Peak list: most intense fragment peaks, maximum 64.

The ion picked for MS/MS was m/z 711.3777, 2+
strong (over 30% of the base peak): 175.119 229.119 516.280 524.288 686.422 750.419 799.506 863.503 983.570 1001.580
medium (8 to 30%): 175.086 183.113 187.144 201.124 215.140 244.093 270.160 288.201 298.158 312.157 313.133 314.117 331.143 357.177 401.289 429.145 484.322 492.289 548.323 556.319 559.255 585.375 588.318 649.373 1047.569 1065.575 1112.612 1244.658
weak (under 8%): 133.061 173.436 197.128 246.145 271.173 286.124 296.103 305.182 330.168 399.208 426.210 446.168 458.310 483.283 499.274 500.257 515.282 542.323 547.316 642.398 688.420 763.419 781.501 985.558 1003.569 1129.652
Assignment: LDQW[Oxidation]LTTM[Oxidation]LLR (90%)
Formula: C63H104N16O19S | Monoisotopic mass: 1420.7384 Da | Explained intensity: 59% | Backbone bonds with an ion: 9 of 10 | Precursor neutral mass: 1420.741 Da
Annotation: y1 (175.12) | a2 (201.12) | b2 (229.12) | y2-NH3 (271.17) | y2 (288.20) | b3 (357.18) | y3 (401.29) | internal-DQW[Oxidation] (446.17) | y4-CH4SO (484.32) | y8-H2O++ (524.29) | y4 (548.32) | b4 (559.26) | y5-CH4SO (585.38) | y9-H2O++ (588.32) | y5 (649.37) | y6-CH4SO (686.42) | y6 (750.42) | y7-CH4SO (799.51) | y7 (863.50) | y8-CH4SO (1001.58) | y8-H2O (1047.57) | y8 (1065.58) | y10-CH4SO (1244.66)

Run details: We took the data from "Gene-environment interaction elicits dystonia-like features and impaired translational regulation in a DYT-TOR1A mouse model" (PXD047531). The sample derives from Mus musculus. Peptides were produced with trypsin as the protease. Instrument used: Orbitrap Fusion. Fragmentation used: HCD.